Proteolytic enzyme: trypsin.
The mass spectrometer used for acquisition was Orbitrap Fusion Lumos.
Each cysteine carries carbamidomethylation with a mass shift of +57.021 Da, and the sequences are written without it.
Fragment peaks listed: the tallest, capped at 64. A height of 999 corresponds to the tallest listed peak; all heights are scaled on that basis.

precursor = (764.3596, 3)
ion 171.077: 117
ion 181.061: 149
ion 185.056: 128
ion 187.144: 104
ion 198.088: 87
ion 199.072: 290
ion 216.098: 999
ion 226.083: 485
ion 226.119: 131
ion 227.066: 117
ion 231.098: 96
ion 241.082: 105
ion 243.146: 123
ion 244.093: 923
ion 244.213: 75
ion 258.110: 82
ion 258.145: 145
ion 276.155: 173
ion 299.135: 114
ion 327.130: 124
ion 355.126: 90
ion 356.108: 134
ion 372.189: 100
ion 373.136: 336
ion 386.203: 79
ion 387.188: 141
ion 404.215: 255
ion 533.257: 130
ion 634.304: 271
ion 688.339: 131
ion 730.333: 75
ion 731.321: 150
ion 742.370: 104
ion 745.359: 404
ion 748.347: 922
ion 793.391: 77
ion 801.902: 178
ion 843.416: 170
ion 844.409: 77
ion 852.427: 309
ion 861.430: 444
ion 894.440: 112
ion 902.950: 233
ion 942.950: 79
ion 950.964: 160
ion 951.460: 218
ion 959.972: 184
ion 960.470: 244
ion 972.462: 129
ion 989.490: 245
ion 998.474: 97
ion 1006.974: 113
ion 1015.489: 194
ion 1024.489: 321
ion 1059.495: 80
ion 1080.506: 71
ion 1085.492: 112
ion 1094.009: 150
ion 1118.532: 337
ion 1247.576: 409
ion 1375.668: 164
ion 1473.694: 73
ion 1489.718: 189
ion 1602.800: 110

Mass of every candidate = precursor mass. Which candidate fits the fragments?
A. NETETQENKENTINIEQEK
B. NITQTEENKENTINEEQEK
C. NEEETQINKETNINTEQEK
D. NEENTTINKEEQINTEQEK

Select D (NEENTTINKEEQINTEQEK). Compare the matched b and y ions: 5 for A, 3 for B, 10 for C and 21 for D.

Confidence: secure
Annotation: a2 = 216.098 | b2-H2O = 226.083 | b2-NH3 = 227.066 | internal TE = 231.098 | internal NK = 243.146 | b2 = 244.093 | internal EQ = 258.110 | y2-H2O = 258.145 | y2 = 276.155 | b3-H2O = 355.126 | b3-NH3 = 356.108 | internal NKE = 372.189 | b3 = 373.136 | y3-H2O = 386.203 | y3-NH3 = 387.188 | y3 = 404.215 | y4 = 533.257 | y5 = 634.304 | y11 2+ = 688.339 | y6-H2O = 730.333 | y6-NH3 = 731.321 | y12 2+ = 745.359 | y6 = 748.347 | y13-NH3 2+ = 793.391 | y13 2+ = 801.902 | y7-H2O = 843.416 | y7-NH3 = 844.409 | y14 2+ = 852.427 | y7 = 861.430 | y15-NH3 2+ = 894.440 | y15 2+ = 902.950 | y16-H2O 2+ = 950.964 | y16-NH3 2+ = 951.460 | y16 2+ = 959.972 | y16 2+ isotope = 960.470 | y8-NH3 = 972.462 | y8 = 989.490 | y17-H2O 2+ = 1015.489 | y17 2+ = 1024.489 | y18-NH3 2+ = 1080.506 | y9 = 1118.532 | y10 = 1247.576 | y11 = 1375.668 | y12 = 1489.718 | y13 = 1602.800